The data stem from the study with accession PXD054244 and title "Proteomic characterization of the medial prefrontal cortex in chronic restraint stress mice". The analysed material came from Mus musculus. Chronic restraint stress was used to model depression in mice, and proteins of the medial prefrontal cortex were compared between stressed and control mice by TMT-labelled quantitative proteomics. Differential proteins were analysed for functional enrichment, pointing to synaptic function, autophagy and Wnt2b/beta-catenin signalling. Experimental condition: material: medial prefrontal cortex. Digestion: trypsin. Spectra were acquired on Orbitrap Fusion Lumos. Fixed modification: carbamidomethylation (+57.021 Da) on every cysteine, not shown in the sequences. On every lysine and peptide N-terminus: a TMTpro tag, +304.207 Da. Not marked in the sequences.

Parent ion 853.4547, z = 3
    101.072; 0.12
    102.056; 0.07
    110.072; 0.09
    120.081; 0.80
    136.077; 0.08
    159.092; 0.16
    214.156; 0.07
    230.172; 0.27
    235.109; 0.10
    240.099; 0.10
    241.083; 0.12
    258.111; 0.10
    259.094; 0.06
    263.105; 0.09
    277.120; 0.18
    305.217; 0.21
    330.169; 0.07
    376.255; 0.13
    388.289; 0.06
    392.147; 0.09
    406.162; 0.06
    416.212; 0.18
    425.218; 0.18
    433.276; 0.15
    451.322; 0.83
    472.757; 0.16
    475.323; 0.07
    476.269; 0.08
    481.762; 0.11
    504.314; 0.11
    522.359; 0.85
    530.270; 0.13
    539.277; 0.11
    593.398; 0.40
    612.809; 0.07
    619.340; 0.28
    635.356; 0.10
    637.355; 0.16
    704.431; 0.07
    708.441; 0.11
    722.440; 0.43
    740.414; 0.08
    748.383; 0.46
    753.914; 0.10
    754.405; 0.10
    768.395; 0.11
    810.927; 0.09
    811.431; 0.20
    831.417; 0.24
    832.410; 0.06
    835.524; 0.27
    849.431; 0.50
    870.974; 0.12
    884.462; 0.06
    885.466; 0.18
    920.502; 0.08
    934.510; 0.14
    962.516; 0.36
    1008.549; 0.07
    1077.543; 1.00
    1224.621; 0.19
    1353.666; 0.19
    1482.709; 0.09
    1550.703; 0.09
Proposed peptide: QADETLDFEEQILEAAK
P(correct): 99%
Molecular formula: C100[13C]14H182N22[15N]4O39
Share of listed intensity explained: 70%
Source protein: Talin-2 (Tln2, Q71LX4)
Protein's organism: Mus musculus
Observed mass: 2557.342 Da
Identified fragments:
    101.072; 0.12 (Q immonium)
    102.056; 0.07 (E immonium)
    110.072; 0.09 (n/a)
    120.081; 0.80 (F immonium)
    136.077; 0.08 (n/a)
    159.092; 0.16 (n/a)
    214.156; 0.07 (n/a)
    230.172; 0.27 (n/a)
    235.109; 0.10 (internal DF-28)
    240.099; 0.10 (internal EQ-18)
    241.083; 0.12 (internal EE-18)
    258.111; 0.10 (internal EQ)
    259.094; 0.06 (internal EE)
    263.105; 0.09 (internal DF)
    277.120; 0.18 (internal FE)
    305.217; 0.21 (tag ion)
    330.169; 0.07 (internal TLD)
    376.255; 0.13 (n/a)
    388.289; 0.06 (n/a)
    392.147; 0.09 (internal DFE)
    406.162; 0.06 (internal FEE)
    416.212; 0.18 (n/a)
    425.218; 0.18 (n/a)
    433.276; 0.15 (b1)
    451.322; 0.83 (y1)
    472.757; 0.16 (n/a)
    475.323; 0.07 (n/a)
    476.269; 0.08 (n/a)
    481.762; 0.11 (n/a)
    504.314; 0.11 (b2)
    522.359; 0.85 (y2)
    530.270; 0.13 (n/a)
    539.277; 0.11 (n/a)
    593.398; 0.40 (y3)
    612.809; 0.07 (n/a)
    619.340; 0.28 (b3)
    635.356; 0.10 (n/a)
    637.355; 0.16 (n/a)
    704.431; 0.07 (y4-18)
    708.441; 0.11 (n/a)
    722.440; 0.43 (y4)
    740.414; 0.08 (n/a)
    748.383; 0.46 (b4)
    753.914; 0.10 (n/a)
    754.405; 0.10 (n/a)
    768.395; 0.11 (n/a)
    810.927; 0.09 (n/a)
    811.431; 0.20 (n/a)
    831.417; 0.24 (b5-18)
    832.410; 0.06 (b5-17)
    835.524; 0.27 (y5)
    849.431; 0.50 (b5)
    870.974; 0.12 (n/a)
    884.462; 0.06 (n/a)
    885.466; 0.18 (n/a)
    920.502; 0.08 (n/a)
    934.510; 0.14 (n/a)
    962.516; 0.36 (b6)
    1008.549; 0.07 (n/a)
    1077.543; 1.00 (b7)
    1224.621; 0.19 (b8)
    1353.666; 0.19 (b9)
    1482.709; 0.09 (b10)
    1550.703; 0.09 (n/a)